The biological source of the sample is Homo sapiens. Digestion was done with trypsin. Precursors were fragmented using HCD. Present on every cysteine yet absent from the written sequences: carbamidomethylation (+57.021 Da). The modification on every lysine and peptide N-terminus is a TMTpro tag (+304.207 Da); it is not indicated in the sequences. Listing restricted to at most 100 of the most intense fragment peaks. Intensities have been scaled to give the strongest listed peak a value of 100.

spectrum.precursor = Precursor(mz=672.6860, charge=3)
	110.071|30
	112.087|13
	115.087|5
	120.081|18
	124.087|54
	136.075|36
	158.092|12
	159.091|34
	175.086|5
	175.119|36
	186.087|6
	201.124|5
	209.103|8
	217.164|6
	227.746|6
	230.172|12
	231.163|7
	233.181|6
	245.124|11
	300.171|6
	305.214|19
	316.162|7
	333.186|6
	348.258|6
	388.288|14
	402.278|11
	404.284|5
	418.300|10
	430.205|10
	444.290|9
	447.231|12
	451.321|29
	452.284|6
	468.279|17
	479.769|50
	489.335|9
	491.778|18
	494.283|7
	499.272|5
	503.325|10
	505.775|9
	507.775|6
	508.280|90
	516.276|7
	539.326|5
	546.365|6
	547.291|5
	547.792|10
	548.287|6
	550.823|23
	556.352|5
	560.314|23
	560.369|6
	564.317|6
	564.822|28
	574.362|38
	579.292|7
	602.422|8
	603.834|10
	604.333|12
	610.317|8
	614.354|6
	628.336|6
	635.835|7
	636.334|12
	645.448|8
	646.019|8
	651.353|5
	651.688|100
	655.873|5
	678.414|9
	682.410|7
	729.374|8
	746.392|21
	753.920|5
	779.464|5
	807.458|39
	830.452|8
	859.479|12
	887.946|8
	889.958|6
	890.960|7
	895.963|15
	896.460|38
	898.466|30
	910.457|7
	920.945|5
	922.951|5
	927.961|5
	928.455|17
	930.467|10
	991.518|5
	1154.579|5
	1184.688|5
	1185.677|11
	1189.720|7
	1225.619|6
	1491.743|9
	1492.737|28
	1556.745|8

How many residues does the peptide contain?
Its length is 14 residues.

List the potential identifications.
RPMSAYM(+15.99)LWLNASR
Conf.: 99%

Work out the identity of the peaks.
{"y1": 175.119, "immonium Y": 136.075, "immonium W": 159.091, "y5": 560.314, "y6": 746.392, "tag ion": 305.214, "immonium R-NH3": 112.087, "y7": 859.479, "y1-NH3": 158.092, "y4": 447.231, "y2-NH3": 245.124, "y4-NH3": 430.205, "y13-CH4SO": 1491.743, "b6++": 505.775, "b5-NH3": 830.452, "y6-NH3": 729.374, "b7++": 579.292, "b8++": 635.835, "b1++": 231.163, "y3-NH3": 316.162, "y3": 333.186, "precursor-CH4SO+++": 651.353}

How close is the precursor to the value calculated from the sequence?
The computed m/z is 672.6875; the error is therefore -2.2 ppm.

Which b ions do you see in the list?
b1, b6, b7 and b8.